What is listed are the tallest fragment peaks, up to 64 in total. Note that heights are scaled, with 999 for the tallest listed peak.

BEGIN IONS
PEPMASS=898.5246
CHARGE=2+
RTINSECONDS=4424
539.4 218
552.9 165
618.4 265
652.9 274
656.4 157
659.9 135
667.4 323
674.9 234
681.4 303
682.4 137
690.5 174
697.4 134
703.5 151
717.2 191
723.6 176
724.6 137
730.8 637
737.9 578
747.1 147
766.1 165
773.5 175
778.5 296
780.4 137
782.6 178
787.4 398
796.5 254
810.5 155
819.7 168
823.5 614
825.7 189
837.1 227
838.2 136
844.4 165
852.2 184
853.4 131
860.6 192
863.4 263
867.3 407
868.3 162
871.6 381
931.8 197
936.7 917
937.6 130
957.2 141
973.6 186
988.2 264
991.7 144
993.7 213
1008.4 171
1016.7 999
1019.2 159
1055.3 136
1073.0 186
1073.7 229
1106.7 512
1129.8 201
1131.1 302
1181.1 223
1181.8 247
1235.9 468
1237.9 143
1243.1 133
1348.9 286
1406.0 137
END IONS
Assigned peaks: 690.5 (y6) | 860.6 (y8 +GL) | 973.6 (y9 +I) | 1129.8 (y11 +GV) | 539.4 (b5) | 667.4 (b7 +GA) | 823.5 (b9 +GV) | 936.7 (b10 +I) | 993.7 (b11 +G) | 1106.7 (b12 +L) | 1235.9 (b13 +E) | 1348.9 (b14 +L) | 1406.0 (b15 +G) | 937.6 (b10 M+1)
ID: RLGVIGAGVIGLELGSVW - 99%
Formula: C83H138N22O22 | Calculated monoisotopic mass: 1795.0356 Da | Intensity explained: 28% | Cleavages seen: 9 of 17 | Observed mass: 1795.035 Da | Cleavage: one end was not made by the enzyme | Order not fixed by the main ion series: R1-I5, G6-A7, G8-V9, S16-W18

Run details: Enzyme: trypsin. Low-resolution MS/MS; allow 0.5 m/z on fragment masses.